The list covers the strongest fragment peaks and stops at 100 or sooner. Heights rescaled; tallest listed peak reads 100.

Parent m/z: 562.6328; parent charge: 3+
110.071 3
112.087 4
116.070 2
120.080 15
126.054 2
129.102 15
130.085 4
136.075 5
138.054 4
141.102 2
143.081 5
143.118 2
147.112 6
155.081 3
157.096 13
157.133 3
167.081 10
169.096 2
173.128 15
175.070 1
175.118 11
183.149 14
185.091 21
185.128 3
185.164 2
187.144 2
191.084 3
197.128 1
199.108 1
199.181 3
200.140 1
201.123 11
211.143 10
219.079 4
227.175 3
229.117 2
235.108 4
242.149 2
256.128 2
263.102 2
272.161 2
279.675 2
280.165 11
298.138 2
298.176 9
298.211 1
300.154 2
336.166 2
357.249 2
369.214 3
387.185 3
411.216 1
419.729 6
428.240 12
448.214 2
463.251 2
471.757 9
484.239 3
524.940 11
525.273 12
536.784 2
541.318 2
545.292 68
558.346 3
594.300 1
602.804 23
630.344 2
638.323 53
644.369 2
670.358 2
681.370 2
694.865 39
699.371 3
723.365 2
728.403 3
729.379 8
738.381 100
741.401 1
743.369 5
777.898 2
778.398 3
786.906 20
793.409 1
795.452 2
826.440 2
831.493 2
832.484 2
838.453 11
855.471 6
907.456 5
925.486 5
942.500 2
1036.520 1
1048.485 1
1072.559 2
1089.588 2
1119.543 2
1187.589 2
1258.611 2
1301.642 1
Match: LPSLADFSPAEINRR
Match confidence: near certain
Modified residues: none
Calculated mass: 1684.8897 Da
Protein match: Carbohydrate sulfotransferase 13 (CHST13, Q8NET6)
Neutral mass: 1684.877 Da
Fragment ions:
112.087 imm R-NH3
120.080 imm F
141.102 int PA-CO
157.096 int PS-CO
157.133 int LA-CO
167.081 int PS-H2O
169.096 int PA
173.128 int SL-CO
175.118 y1
183.149 a2
185.091 int PS
185.128 int LA
201.123 int SL
211.143 b2
235.108 int FS
256.128 int SPA
263.102 int DF
272.161 int SLA
279.675 y4++
280.165 b3-H2O
298.138 int PAE
298.176 b3
300.154 int LAD
369.214 int PSLA
387.185 int SLAD
419.729 y7-NH3++
428.240 y7++
471.757 y8++
484.239 int PSLAD
524.940 y14+++
525.273 y14+++ isotope
541.318 y4-NH3
545.292 y9++
558.346 y4
602.804 y10++
638.323 y11++
670.358 y5-NH3
681.370 int PAEINR
694.865 y12++
729.379 y13-H2O++
738.381 y13++
741.401 y6-NH3
777.898 y14-H2O++
778.398 y14-NH3++
786.906 y14++
838.453 y7-NH3
855.471 y7
925.486 y8-NH3
942.500 y8
1072.559 y9-NH3
1258.611 y11-NH3

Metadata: Source species: Homo sapiens. The study looks for interaction partners that may mediate oncogenesis driven by the FGFR3-TACC3 fusion in lung cancer. FLAG immunoprecipitates from A549 cells expressing FGFR3 or one of two FGFR3-TACC3 fusion variants (FTS, FTL) were analysed by label-free quantitative proteomics. Experimental condition: strain: A549; material: cell lysate immunoprecipitate; genotype: FGFR3 overexpression; extract: anti-FLAG immunoprecipitation. Peptides were generated by digestion with trypsin. Fragment spectra were generated by HCD and measured on Orbitrap Exploris 480.